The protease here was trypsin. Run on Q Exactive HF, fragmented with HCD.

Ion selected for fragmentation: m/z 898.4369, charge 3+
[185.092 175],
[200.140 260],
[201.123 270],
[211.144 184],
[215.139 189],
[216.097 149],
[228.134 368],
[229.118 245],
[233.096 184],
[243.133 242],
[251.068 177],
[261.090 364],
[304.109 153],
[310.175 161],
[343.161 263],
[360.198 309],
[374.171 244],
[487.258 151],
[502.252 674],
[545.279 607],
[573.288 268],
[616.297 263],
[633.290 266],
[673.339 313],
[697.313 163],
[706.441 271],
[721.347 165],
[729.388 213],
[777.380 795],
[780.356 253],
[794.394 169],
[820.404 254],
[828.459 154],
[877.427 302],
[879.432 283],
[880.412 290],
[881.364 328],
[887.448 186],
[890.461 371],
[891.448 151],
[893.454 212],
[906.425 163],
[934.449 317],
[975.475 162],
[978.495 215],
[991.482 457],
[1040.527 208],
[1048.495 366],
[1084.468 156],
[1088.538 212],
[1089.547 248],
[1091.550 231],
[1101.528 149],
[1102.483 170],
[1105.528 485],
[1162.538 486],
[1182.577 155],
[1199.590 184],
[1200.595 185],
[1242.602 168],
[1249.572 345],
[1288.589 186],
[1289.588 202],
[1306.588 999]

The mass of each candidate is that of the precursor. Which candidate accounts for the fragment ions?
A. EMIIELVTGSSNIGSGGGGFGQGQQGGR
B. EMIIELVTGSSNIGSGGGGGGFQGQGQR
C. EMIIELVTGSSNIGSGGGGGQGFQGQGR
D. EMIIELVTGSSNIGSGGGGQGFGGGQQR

Option B.

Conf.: 90%
Close rivals: MEIIELVTGSSNIGSGGGGGGFQGQGQR (confidence 5%)
Peak identities under the best match: 200.140 [internal NI-CO], 201.123 [internal VT], 215.139 [internal IE-CO], 228.134 [internal NI], 233.096 [a2], 243.133 [internal IE], 261.090 [b2], 360.198 [y3], 374.171 [b3], 487.258 [b4], 545.279 [y5], 616.297 [b5], 673.339 [y6], 729.388 [b6], 820.404 [y7], 828.459 [b7], 877.427 [y8], 934.449 [y9], 991.482 [y10], 1048.495 [y11], 1105.528 [y12], 1162.538 [y13], 1249.572 [y14], 1288.589 [y15-H2O], 1289.588 [y15-H2O iso1], 1306.588 [y15]